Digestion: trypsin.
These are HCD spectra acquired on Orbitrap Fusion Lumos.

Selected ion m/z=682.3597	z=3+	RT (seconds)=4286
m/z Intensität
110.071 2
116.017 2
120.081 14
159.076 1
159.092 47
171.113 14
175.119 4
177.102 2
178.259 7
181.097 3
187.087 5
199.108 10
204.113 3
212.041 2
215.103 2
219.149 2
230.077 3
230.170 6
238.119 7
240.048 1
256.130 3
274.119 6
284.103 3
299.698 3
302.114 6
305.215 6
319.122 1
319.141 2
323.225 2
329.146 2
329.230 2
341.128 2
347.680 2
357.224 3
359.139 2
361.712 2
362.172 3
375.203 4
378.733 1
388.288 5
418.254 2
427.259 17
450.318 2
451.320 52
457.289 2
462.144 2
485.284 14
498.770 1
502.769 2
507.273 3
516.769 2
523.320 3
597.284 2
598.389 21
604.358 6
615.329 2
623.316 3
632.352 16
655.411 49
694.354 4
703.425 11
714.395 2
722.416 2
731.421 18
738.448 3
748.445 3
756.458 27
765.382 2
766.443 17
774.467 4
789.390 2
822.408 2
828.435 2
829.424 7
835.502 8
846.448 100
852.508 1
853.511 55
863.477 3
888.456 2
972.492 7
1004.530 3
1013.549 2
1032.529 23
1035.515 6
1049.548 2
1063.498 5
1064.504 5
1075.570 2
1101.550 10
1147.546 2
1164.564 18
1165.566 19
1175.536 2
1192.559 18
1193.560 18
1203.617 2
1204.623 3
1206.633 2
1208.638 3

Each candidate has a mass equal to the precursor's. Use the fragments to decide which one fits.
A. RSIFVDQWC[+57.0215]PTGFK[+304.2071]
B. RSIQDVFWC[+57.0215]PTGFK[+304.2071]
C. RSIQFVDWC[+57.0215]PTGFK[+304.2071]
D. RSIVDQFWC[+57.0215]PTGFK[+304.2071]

Chosen: C (RSIQFVDWC[+57.0215]PTGFK[+304.2071]).

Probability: 99%
Fragment assignments:
- 120.081: Imm-F
- 159.076: internal-TG
- 159.092: Imm-W
- 171.113: internal-PT-CO
- 181.097: internal-PT-H2O
- 199.108: internal-PT
- 215.103: internal-VD
- 238.119: internal-PTG-H2O
- 256.130: internal-PTG
- 274.119: internal-DW-CO
- 299.698: y_2 2+
- 302.114: internal-DW
- 305.215: intact tag
- 329.230: a_3
- 341.128: internal-C[+57.0215]PT-H2O
- 357.224: b_3
- 359.139: internal-C[+57.0215]PT
- 362.172: internal-FVD
- 375.203: internal-QFV
- 378.733: y_4 2+
- 418.254: y_5-H2O 2+
- 427.259: y_5 2+
- 451.320: y_1
- 457.289: a_4
- 462.144: internal-DWC[+57.0215]
- 485.284: b_4
- 507.273: y_6 2+
- 516.769: b_8 2+
- 598.389: y_2
- 604.358: a_5
- 615.329: b_5-NH3
- 632.352: b_5
- 655.411: y_3
- 703.425: a_6
- 714.395: b_6-NH3
- 731.421: b_6
- 738.448: y_4-H2O
- 756.458: y_4
- 828.435: b_7-H2O
- 829.424: b_7-NH3
- 835.502: y_5-H2O
- 846.448: b_7
- 853.511: y_5
- 1004.530: a_8
- 1013.549: y_6
- 1032.529: b_8
- 1164.564: a_9
- 1165.566: a_9 13C
- 1175.536: b_9-NH3
- 1192.559: b_9
- 1193.560: b_9 13C